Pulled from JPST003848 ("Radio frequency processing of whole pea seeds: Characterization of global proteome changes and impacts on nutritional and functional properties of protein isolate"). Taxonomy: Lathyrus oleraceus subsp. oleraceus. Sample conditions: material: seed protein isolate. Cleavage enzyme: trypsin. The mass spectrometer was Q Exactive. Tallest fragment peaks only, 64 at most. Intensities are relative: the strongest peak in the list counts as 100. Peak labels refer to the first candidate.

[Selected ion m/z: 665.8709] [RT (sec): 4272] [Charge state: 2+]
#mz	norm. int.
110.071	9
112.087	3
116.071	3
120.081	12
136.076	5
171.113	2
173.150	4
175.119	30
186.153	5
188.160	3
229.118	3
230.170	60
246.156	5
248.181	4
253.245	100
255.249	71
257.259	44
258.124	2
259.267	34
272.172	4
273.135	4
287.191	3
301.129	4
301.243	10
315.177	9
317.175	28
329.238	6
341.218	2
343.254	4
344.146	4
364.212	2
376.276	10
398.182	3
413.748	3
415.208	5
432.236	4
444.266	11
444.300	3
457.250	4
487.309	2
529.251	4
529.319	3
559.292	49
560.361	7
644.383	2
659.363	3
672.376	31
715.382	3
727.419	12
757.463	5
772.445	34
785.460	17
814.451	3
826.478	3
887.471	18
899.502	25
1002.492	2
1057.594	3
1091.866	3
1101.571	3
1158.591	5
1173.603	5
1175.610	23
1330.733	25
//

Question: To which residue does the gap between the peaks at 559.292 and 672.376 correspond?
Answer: Observed difference: 113.084. Matching residue: leucine or isoleucine (L/I). Residue mass: 113.084.

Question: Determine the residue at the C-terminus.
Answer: It is arginine (R).

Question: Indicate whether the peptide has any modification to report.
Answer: Yes. Present: a TMT 6/10/11-plex tag on the N-terminus.

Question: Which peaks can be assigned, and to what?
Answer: R-NH3 immonium (112.087) | y1 (175.119) | whole tag (230.170) | y2 (246.156) | a1 (301.243) | b1 (329.238) | LLN internal (341.218) | DDL internal (344.146) | y3-NH3 (415.208) | y3 (432.236) | b2 (444.266) | y4-NH3 (529.251) | b3 (559.292) | a4 (644.383) | y5 (659.363) | b4 (672.376) | a5 (757.463) | y6 (772.445) | b5 (785.460) | y7 (887.471) | b6 (899.502) | y8 (1002.492) | parent (1330.733)

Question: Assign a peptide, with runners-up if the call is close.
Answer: (+229.16)-VDDLLNWAR (confidence 99%)

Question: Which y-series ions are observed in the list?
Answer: y1, y2, y3, y5, y6, y7 and y8.

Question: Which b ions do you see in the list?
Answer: b1, b2, b3, b4, b5 and b6.

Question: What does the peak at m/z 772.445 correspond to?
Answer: The ion y6 gives the peak at m/z 772.445; it corresponds to the last 6 residues (LLNWAR), charge 1+.

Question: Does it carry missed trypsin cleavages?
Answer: It has none.